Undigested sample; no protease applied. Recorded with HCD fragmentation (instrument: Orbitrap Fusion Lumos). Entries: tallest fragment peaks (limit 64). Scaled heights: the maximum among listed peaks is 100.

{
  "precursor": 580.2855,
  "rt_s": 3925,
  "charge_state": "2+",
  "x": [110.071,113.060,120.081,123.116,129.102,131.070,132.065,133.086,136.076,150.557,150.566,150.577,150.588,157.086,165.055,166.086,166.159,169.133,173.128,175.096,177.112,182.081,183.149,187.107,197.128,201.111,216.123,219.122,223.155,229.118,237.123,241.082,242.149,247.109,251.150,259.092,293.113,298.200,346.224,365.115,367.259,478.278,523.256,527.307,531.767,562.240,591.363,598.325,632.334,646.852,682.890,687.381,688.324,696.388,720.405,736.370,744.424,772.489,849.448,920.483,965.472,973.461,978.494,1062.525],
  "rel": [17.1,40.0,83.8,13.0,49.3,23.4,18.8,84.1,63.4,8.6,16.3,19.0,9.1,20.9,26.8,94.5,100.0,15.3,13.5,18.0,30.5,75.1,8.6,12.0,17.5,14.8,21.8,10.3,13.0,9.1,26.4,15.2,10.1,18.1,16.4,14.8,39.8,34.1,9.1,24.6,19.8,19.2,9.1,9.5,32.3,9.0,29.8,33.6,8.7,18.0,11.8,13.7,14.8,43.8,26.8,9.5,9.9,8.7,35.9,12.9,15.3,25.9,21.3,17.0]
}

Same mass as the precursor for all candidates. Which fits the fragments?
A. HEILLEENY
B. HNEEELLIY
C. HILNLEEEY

Candidate C, HILNLEEEY. Matched b and y fragment ions: 2 for A, 2 for B and 7 for C.

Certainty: 99%
Explained peaks: 110.071 = imm. H; 136.076 = imm. Y; 182.081 = y1; 223.155 = a2; 251.150 = b2; 293.113 = y2-H2O; 346.224 = b3-H2O; 478.278 = b4; 591.363 = b5; 720.405 = b6; 849.448 = b7; 978.494 = b8